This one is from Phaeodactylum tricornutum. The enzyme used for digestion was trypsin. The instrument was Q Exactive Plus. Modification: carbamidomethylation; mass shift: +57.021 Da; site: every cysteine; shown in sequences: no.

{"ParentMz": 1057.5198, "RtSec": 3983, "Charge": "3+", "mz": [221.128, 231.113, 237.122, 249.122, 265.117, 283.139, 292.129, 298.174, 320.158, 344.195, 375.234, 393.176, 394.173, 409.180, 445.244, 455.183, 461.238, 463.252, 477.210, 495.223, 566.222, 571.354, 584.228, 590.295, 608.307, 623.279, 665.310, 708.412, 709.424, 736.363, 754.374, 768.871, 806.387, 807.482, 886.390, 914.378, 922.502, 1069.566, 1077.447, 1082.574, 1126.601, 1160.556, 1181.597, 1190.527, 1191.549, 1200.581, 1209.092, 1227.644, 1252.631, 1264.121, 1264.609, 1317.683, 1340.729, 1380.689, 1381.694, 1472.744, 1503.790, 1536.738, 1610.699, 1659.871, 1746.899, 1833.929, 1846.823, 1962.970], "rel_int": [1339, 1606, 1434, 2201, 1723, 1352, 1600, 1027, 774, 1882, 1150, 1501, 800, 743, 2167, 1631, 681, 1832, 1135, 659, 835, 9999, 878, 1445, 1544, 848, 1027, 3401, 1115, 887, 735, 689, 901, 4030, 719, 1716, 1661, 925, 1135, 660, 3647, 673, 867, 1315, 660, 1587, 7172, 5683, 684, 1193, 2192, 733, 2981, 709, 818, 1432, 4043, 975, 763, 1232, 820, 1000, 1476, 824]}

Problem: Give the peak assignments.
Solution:
571.35 y5
1209.09 y23^2+
1227.64 y11
1503.79 y13
807.48 y7
1126.60 y10
708.41 y6
1340.73 y12
249.12 b2
1264.61 y24-NH3^2+
445.24 b4-H2O
344.20 b3-H2O
463.25 b4
265.12 internal TY
922.50 y8
231.11 b2-H2O
292.13 internal YQ
1200.58 y23-NH3^2+
608.31 b5-H2O
393.18 internal TYQ
237.12 internal TY-CO
283.14 internal QPG
221.13 a2
1190.53 b11-H2O
1659.87 y15
1264.12 y24-H2O^2+
375.23 y3
1833.93 y17
1069.57 y9
736.36 b6-H2O
584.23 internal PGQGDE
1962.97 y18
1746.90 y16
320.16 internal GVY
754.37 b6
1160.56 y22^2+

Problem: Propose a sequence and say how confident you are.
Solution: FTITYQPGQGDESSGVYITGFDVHPVSIR, firm, 99%

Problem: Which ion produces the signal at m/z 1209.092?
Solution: The peak at m/z 1209.092 comes from y23^2+, that is, the last 23 residues (PGQGDESSGVYITGFDVHPVSIR), charge 2+.

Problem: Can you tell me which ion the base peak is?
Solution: m/z 571.354 corresponds to y5, i.e. the last 5 residues (PVSIR), charge 1+.

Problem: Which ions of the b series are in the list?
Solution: b2, b4 and b6.

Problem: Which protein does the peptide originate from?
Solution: Transmembrane 9 superfamily member (PTTT1_LOCUS13255, A0A8J9X2B8), residues 156 to 184.